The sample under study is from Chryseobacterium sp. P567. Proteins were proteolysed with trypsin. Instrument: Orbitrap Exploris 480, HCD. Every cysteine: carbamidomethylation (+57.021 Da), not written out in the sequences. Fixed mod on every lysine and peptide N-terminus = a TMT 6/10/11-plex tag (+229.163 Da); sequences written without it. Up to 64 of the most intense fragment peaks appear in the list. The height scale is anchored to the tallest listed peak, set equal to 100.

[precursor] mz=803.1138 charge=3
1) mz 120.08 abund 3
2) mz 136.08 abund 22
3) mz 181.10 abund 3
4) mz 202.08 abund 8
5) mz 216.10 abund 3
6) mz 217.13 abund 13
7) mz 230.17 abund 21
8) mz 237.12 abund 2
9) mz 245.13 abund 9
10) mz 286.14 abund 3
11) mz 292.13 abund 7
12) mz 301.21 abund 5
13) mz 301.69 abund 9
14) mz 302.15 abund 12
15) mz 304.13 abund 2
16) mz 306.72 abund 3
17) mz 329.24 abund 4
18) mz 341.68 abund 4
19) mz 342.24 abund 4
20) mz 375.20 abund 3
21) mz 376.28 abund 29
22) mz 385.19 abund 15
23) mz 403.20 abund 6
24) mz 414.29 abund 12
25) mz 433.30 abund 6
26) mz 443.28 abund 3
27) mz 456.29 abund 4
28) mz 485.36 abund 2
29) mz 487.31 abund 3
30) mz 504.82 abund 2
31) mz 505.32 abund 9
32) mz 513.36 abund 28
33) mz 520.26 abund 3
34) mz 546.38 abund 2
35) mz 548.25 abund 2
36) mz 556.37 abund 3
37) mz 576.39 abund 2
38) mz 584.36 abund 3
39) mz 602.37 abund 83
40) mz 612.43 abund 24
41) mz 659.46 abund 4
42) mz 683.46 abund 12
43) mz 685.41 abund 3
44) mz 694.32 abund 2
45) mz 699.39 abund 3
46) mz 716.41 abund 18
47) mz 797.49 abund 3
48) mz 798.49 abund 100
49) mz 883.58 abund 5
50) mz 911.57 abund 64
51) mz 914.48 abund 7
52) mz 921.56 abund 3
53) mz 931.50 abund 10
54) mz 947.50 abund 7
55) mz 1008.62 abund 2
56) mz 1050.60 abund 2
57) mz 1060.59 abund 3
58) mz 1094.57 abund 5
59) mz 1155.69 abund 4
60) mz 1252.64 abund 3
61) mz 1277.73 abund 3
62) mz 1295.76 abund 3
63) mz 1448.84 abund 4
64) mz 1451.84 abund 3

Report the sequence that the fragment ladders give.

The neutral mass calculated from the precursor m/z 803.1138 and charge 3+ is 2406.320 Da.

y-ion series, C-terminus onward, starting at 19.018 (water plus a proton):
y1 376.28: +357.26 = K(+229.16)
y2 505.32: +129.04 = E
y3 602.37: +97.05 = P
y4 716.41: +114.04 = N
y6 931.50: +215.09 = a gap consistent with N + T, or Q + S
y7 1094.57: +163.07 = Y
y9 1252.64: +158.07 = a gap consistent with A + S, or G + T
From: last y ion; to: whole peptide (MH+); difference: 1154.69 = a stretch that the mass alone does not identify

With a proton (1.007) as the starting point, the b ladder from the N-terminus reads:
b1 301.21: +300.20 = A with the terminal +229.16
b2 414.29: +113.08 = L/I
b3 513.36: +99.07 = V
b4 612.43: +99.07 = V
b5 683.46: +71.03 = A
b6 798.49: +115.03 = D
b7 911.57: +113.08 = L/I
b8 1008.62: +97.05 = P
b9 1155.69: +147.07 = F

So far the sequence reads ALVVADLPF[158.07]Y[215.09]NPEK, with masses in place of the unread parts. I and L are not distinguished.

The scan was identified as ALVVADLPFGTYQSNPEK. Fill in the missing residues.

GT accounts for the 158.07 gap (calc. 158.069).
QS accounts for the 215.09 gap (calc. 215.091).
Calculated mass 2406.320 Da; observed 2406.320 Da.

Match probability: 99%
Interpreted peaks: 120.08 Imm-F | 136.08 Imm-Y | 216.10 int QS | 217.13 int PF-CO | 230.17 whole tag | 245.13 int PF | 286.14 int VAD | 292.13 int YQ | 301.21 b_1 | 301.69 y_3++ | 302.15 int PFG | 376.28 y_1 | 403.20 int PFGT | 414.29 b_2 | 485.36 a_3 | 487.31 y_2-H2O | 505.32 y_2 | 513.36 b_3 | 584.36 y_3-H2O | 602.37 y_3 | 612.43 b_4 | 683.46 b_5 | 694.32 int PFGTYQ | 699.39 y_4-NH3 | 716.41 y_4 | 798.49 b_6 | 883.58 a_7 | 911.57 b_7 | 914.48 y_6-NH3 | 931.50 y_6 | 1008.62 b_8 | 1094.57 y_7 | 1155.69 b_9 | 1252.64 y_9 | 1295.76 b_11-H2O